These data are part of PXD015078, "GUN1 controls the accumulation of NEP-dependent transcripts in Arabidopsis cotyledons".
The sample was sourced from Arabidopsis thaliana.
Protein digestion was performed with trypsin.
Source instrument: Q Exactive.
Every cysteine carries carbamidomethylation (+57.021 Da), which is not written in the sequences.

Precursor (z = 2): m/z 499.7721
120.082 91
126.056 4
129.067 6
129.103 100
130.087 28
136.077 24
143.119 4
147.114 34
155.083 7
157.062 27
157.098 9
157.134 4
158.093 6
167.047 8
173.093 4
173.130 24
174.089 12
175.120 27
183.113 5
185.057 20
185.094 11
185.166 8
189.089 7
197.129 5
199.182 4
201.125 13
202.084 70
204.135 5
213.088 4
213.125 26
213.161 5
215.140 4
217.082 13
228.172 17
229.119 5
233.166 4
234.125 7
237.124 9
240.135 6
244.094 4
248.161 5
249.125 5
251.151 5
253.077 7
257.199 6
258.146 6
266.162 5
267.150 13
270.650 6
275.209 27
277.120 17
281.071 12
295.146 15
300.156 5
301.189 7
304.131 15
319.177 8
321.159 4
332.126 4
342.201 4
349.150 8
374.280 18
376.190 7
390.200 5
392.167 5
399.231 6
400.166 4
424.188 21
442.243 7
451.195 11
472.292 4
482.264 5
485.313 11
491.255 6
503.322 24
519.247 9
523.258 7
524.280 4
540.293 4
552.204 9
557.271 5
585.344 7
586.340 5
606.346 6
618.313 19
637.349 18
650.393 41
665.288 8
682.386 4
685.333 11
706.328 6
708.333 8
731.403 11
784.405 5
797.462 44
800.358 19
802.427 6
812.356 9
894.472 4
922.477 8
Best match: SNFFEVKK
Match confidence: 0.99
PTMs: none
Molecular formula: C47H71N11O13
Calculated monoisotopic mass: 997.5233 Da
Precursor error: +6.4 ppm
Share of listed intensity explained: 47%
Backbone bonds with an ion: 6 of 7
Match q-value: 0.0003
Residues the ladder does not order: S1-N2
Assigned peaks: 120.082: imm(F) | 129.103: y1-H2O | 130.087: y1-NH3 | 147.114: y1 | 174.089: a2 | 185.057: b2-NH3 | 202.084: b2 | 257.199: y2-H2O | 275.209: y2 | 321.159: a3 | 332.126: b3-NH3 | 349.150: b3 | 374.280: y3 | 376.190: internal FEV | 399.231: y6²⁺ | 424.188: internal FFE | 485.313: y4-H2O | 491.255: precursor-NH3²⁺ | 503.322: y4 | 523.258: internal FFEV | 650.393: y5 | 706.328: b6-H2O | 797.462: y6 | 894.472: y7-NH3